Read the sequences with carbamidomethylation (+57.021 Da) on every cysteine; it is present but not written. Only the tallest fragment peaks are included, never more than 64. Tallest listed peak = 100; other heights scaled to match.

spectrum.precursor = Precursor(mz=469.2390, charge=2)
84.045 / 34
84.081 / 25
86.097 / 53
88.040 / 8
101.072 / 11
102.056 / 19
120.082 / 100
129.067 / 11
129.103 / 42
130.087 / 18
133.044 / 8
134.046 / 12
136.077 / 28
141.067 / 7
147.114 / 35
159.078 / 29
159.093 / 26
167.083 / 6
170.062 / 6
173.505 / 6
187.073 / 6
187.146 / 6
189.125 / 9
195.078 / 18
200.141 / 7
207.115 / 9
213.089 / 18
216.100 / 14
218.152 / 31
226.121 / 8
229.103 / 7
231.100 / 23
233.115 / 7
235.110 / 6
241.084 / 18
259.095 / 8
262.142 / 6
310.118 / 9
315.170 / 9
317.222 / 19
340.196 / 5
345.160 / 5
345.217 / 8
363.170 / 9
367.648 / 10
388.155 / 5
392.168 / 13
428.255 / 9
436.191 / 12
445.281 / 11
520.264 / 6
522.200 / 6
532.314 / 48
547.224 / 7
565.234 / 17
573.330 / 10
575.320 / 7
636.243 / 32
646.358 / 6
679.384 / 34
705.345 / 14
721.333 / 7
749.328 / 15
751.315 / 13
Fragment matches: {"F immonium": 120.082, "y5": 532.314, "y1-H2O": 129.103, "y1": 147.114, "y6": 679.384, "E-H2O immonium": 84.045, "y2": 218.152, "K-NH3 immonium": 84.081, "a2": 231.100, "y3": 317.222, "a1": 102.056, "y1-NH3": 130.087, "b2-H2O": 241.084, "y4": 445.281, "Q immonium": 101.072, "internal-FSQ": 363.170, "internal-SQV": 315.170, "y4-NH3": 428.255, "b2": 259.095, "y2-H2O": 200.141, "internal-FSQ-H2O": 345.160, "y6²⁺": 340.196, "b3-H2O": 388.155}
Call: EEFSQVAK (99%)
Modifications: none
Elemental formula: C41H64N10O15
Calculated mass: 936.4553 Da
Error: +8.7 ppm
Intensity explained: 51%
Cleavages seen: 6 of 7
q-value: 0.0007
Species: Saccharomyces cerevisiae
Neutral mass: 936.463 Da
Residues the ladder does not order: none

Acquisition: organism=Saccharomyces cerevisiae. Yeast OrthoRep populations carrying the Arabidopsis methionine synthases AtMS1 or AtMS2 were continuously evolved under rising selenomethionine in methionine-free medium. Label-free untargeted proteomics compared evolved with unevolved (starter) populations of each enzyme to assess target enzyme abundance and host methionine metabolic adaptation. Conditions of this sample: method: nano C18 LC, Orbitrap Fusion DDA, label-free. Proteins were proteolysed with trypsin. Fragmentation: HCD.